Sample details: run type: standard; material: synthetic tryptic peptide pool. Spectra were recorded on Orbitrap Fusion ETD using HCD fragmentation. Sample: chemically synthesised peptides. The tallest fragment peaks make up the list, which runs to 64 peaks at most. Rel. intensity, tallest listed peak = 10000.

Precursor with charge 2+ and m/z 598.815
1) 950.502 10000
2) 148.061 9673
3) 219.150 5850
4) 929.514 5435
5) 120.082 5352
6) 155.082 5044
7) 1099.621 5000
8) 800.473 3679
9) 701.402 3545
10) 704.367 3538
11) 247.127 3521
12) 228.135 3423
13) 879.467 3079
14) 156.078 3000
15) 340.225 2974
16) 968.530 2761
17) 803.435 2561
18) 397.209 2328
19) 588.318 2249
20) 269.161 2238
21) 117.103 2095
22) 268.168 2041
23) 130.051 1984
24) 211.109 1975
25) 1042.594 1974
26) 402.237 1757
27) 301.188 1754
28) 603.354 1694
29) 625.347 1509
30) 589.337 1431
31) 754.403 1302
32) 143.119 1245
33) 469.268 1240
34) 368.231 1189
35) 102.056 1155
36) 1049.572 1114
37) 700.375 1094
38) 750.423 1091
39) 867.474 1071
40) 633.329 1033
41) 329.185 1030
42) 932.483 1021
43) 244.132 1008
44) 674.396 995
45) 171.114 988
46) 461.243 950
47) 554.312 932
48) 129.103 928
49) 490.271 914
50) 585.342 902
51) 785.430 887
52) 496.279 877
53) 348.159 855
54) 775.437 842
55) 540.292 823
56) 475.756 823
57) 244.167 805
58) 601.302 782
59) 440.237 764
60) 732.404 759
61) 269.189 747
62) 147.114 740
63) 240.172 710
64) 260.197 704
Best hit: FVDKLFEAVE
Match probability: 99%
Modifications: none
Molecular formula: C57H85N11O17
Monoisotopic mass: 1195.6125 Da
Explained intensity: 34%
Bonds covered: 6 of 9
Cleavage: one end was not made by the enzyme
Fragment annotation:
- y1, 148.061
- b4, 490.271
- b5, 603.354
- b6, 750.423
- b7, 879.467
- b7²⁺, 440.237
- b8, 950.502
- b8²⁺, 475.756
- b9, 1049.572
- y1-H2O, 130.051
- b5-H2O, 585.342
- a2, 219.150
- FEA internal, 348.159
- LFEA internal, 461.243
- imm. E, 102.056
- imm. F, 120.082